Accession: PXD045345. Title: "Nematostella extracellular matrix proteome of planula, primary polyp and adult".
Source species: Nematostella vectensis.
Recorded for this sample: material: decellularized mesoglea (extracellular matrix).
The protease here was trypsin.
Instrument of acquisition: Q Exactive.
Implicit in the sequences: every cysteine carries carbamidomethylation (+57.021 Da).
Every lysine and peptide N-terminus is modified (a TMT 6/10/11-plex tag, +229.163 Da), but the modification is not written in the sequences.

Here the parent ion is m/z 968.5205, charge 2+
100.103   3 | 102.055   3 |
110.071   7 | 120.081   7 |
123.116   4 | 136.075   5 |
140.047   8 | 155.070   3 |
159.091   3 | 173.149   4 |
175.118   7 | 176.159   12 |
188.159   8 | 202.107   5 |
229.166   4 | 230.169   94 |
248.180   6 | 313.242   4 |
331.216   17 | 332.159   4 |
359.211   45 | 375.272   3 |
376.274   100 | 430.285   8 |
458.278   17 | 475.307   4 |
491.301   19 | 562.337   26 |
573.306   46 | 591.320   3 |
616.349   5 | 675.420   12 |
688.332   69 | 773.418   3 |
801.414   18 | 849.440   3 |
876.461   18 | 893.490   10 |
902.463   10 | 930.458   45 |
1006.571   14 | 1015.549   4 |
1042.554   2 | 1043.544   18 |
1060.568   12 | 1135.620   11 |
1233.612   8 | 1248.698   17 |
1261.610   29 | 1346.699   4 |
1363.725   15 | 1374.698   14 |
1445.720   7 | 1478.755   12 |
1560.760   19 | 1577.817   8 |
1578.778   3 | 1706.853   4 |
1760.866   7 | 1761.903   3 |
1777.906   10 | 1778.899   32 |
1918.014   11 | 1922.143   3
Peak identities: y1 = 376.274, intact tag = 230.169, b4 = 688.332, b3 = 573.306, b1 = 359.211, b6 = 930.458, b8 = 1261.610, y3 = 562.337, y2 = 491.301, b11 = 1560.760, b5 = 801.414, b7 = 1043.544, y5-NH3 = 876.461, y8 = 1248.698, b2 = 458.278, a1 = 331.216, y9 = 1363.725, y6 = 1006.571, b9 = 1374.698, y4 = 675.420, y10 = 1478.755, y7 = 1135.620, y5 = 893.490, a6 = 902.463, y11 = 1577.817, a2 = 430.285, a8 = 1233.612, b10 = 1445.720, a7 = 1015.549, internal LW(diox) = 332.159, y9-NH3 = 1346.699, a5 = 773.418, immonium E = 102.055, immonium W = 159.091
Proposed peptide: EVDDLELW(diox)IADK
Confidence: good
Calculated mass: 1935.0243 Da
Mass error: +1.1 ppm
Intensity explained: 80%
Cleavages seen: 11 of 11
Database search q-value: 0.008
Organism: Nematostella vectensis
Neutral mass: 1935.026 Da
Order not fixed by the main ion series: none